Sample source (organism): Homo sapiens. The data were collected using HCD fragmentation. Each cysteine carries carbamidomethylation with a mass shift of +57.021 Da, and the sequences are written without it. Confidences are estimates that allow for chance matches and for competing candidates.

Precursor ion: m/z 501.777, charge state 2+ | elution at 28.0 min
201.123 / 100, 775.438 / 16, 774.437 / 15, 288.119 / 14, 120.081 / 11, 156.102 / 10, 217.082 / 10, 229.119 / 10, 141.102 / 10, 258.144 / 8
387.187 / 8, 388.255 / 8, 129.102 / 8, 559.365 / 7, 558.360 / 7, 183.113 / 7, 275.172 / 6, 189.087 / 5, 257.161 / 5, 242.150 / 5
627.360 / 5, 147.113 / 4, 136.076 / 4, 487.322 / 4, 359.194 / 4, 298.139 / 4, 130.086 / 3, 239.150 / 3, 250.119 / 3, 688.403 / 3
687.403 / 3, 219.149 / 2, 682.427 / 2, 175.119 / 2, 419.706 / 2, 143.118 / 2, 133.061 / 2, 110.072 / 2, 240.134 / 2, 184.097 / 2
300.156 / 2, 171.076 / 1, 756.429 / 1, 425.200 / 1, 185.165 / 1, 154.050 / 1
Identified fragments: y1 +K 147.11 | y2 +Q 275.17 | y3 +I 388.26 | y4 +V 487.32 | y5 +A 558.36 | y6 +E 687.40 | y7 +S 774.44 | b2 +DI 229.12 | y1-H2O 129.10 | y1-NH3 130.09 | y2-H2O 257.16 | y2-NH3 258.14 | y7-H2O 756.43 | b3-H2O 298.14 | a2 201.12 | internal SE-CO 189.09 | internal SE 217.08 | internal IQ 242.15 | internal SEA 288.12 | internal EAV 300.16 | internal SEAV 387.19
Assignment: DISEAVIQK (99%)
Modified residues: none
Share of listed intensity explained: 69%
Protein match: Guanine deaminase (GDA, Q9Y2T3)
Taxon: Homo sapiens
Residues whose order the peaks leave open: D1-I2